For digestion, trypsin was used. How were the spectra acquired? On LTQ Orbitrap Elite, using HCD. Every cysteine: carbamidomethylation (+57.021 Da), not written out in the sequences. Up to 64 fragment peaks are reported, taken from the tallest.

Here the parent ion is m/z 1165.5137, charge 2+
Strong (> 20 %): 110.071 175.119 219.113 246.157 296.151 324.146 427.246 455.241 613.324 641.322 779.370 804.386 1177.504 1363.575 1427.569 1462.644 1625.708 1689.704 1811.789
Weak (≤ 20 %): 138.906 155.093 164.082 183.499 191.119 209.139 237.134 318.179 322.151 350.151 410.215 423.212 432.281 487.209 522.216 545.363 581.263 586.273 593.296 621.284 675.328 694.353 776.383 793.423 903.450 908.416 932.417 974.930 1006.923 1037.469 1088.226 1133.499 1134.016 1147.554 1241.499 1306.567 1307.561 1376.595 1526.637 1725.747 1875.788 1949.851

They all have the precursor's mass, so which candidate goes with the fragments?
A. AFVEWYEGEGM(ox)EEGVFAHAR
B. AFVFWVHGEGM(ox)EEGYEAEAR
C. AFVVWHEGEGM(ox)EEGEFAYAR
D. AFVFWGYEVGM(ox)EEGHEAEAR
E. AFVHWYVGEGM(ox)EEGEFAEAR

The peptide is AFVHWYVGEGM(ox)EEGEFAEAR (E). b and y ions matched in the spectrum: 5 for A, 5 for B, 5 for C, 5 for D and 18 for E.

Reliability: confident, 99%
Peak assignments:
175.119: y1
246.157: y2
593.296: y5
779.370: y7
908.416: y8
1037.469: y9
1241.499: y11
1427.569: y13
1526.637: y14
1689.704: y15
1875.788: y16
1006.923: y17^2
219.113: b2
318.179: b3
455.241: b4
641.322: b5
804.386: b6
903.450: b7
1363.575: y13-CH4SO
1462.644: y14-CH4SO
1625.708: y15-CH4SO
1811.789: y16-CH4SO
974.930: y17-CH4SO^2
191.119: a2
427.246: a4
613.324: a5
776.383: a6
209.139: internal VH-CO
237.134: internal VH
296.151: internal HW-CO
324.146: internal HW
350.151: internal WY
423.212: internal VHW
487.209: internal HWY
586.273: internal VHWY
110.071: immonium H